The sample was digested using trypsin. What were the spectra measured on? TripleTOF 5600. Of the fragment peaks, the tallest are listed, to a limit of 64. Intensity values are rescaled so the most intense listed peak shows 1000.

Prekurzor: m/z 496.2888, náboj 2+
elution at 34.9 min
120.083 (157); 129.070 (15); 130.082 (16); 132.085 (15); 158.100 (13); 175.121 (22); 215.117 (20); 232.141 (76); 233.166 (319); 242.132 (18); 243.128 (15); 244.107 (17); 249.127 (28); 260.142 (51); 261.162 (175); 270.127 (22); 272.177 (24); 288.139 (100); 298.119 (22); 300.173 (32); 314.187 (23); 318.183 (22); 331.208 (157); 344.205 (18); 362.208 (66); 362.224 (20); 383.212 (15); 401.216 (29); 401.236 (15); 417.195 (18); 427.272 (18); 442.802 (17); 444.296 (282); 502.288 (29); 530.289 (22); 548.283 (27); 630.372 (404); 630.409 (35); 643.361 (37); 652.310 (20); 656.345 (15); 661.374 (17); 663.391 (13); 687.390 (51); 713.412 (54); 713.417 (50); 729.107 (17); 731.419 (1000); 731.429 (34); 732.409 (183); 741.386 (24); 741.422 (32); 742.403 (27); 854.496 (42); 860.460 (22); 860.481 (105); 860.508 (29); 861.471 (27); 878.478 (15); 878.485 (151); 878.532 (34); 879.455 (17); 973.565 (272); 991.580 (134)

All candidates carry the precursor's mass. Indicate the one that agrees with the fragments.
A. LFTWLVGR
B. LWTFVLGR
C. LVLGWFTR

The answer is A, LFTWLVGR. Matched b and y ion counts: 11 for A, 7 for B and 2 for C.

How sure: secure
Annotated peaks: y1+ = 175.121; y2+ = 232.141; y3+ = 331.208; y4+ = 444.296; y5+ = 630.372; y6+ = 731.419; y7+ = 878.485; b2+ = 261.162; b3+ = 362.208; b4+ = 548.283; b5+ = 661.374; y2-NH3+ = 215.117; y3-NH3+ = 314.187; y4-NH3+ = 427.272; y6-H2O+ = 713.412; y7-H2O+ = 860.481; y7-NH3+ = 861.471; b5-H2O+ = 643.361; a2+ = 233.166; int WL-CO = 272.177; int WL = 300.173; int TWL = 401.216; imm F = 120.083